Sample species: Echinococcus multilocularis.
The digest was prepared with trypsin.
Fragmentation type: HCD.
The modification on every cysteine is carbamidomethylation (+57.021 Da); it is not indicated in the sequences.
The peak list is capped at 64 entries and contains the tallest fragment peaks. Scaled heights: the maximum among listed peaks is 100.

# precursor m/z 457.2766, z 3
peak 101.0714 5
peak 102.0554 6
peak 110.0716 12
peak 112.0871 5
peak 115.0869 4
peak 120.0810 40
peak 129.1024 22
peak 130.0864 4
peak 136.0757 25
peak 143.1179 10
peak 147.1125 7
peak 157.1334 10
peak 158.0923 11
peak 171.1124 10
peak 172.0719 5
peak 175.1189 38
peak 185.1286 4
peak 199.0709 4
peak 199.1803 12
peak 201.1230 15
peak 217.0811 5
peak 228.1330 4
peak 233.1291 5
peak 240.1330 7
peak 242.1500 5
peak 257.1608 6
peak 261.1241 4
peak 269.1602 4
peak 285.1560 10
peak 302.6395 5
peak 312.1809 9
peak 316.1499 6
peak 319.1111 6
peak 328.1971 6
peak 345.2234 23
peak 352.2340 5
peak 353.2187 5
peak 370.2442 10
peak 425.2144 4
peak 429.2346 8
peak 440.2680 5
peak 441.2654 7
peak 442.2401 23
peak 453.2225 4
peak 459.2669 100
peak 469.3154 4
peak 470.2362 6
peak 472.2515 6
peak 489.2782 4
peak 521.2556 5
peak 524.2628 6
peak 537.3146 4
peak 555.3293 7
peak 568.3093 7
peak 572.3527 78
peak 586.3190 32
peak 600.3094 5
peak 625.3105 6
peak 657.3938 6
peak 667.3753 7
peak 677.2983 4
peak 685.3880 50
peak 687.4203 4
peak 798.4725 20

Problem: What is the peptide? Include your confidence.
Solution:
1. KQISEVLINGLR: 99%

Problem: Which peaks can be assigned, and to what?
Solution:
101.0714 → immonium Q
102.0554 → immonium E
112.0871 → immonium R-NH3
120.0810 → b2-H2O^2+
143.1179 → int GL-CO
158.0923 → y1-NH3
171.1124 → int GL
172.0719 → int NG
175.1189 → y1
199.0709 → int SE-H2O
201.1230 → int IS
217.0811 → int SE
228.1330 → int IN
240.1330 → b2-NH3
242.1500 → int QI
257.1608 → b2
285.1560 → int ING
316.1499 → int SEV
328.1971 → y3-NH3
345.2234 → y3
352.2340 → b3-H2O
353.2187 → b3-NH3
370.2442 → b3
429.2346 → int ISEV
442.2401 → y4-NH3
459.2669 → y4
555.3293 → y5-NH3
568.3093 → b5-H2O
572.3527 → y5
586.3190 → b5
657.3938 → a6
667.3753 → b6-H2O
685.3880 → b6
798.4725 → b7
Probably co-isolated: RVSEQFTAMFR (3+), giving b4 472.2515, y4 524.2628, b5 600.3094, y5 625.3105